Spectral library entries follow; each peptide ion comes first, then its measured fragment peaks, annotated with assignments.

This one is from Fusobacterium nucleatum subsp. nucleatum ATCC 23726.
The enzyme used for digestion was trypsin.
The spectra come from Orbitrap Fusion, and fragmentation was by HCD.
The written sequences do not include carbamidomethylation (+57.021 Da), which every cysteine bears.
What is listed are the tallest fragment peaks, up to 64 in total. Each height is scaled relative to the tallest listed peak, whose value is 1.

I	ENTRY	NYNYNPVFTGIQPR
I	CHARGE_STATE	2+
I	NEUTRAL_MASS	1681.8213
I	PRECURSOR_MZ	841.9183
m/z,int,Ion
1014.5752,1.00,y9+
278.1139,0.41,b2+
1128.6177,0.31,y10+
250.1190,0.31,a2+
818.4544,0.25,y7+
392.1574,0.20,b3+
671.3852,0.16,y6+
299.1719,0.15,int GIQ
1026.5856,0.14,
1291.6813,0.14,y11+
261.0874,0.13,b2-NH3+
201.0871,0.12,
186.0874,0.11,
570.3372,0.11,y5+
272.1721,0.10,y2+
375.1305,0.10,b3-NH3+
917.5217,0.08,y8+
1405.7222,0.08,y12+
1109.5485,0.08,
233.0924,0.07,
243.1342,0.07,
330.1089,0.07,
169.1335,0.07,int PV-CO
359.2046,0.06,
574.3204,0.06,
173.4490,0.06,
555.2216,0.06,b4+
158.0925,0.05,y1-NH3+
400.2295,0.05,y3+
358.1039,0.05,
255.1457,0.05,y2-NH3+
340.1873,0.05,
1309.6053,0.05,
687.4040,0.05,
314.1714,0.04,
995.4807,0.04,
200.1394,0.04,
175.1190,0.04,y1+
173.0921,0.04,
652.3671,0.04,
807.4200,0.04,
824.4160,0.04,
276.1559,0.04,
197.1286,0.04,int PV
1385.6960,0.04,
561.2834,0.04,
1222.6360,0.04,
147.1129,0.03,
173.4586,0.03,
204.1345,0.03,
743.4089,0.03,
374.1462,0.03,b3-H2O+
227.1029,0.03,
260.1043,0.03,b2-H2O+
357.1203,0.03,
1123.5421,0.03,
215.1393,0.03,
503.2832,0.03,
652.2378,0.03,b5-NH3+
277.1300,0.03,
490.2454,0.03,
146.0602,0.03,
315.1306,0.03,
1241.6783,0.03,
Match confidence: almost certain, 99%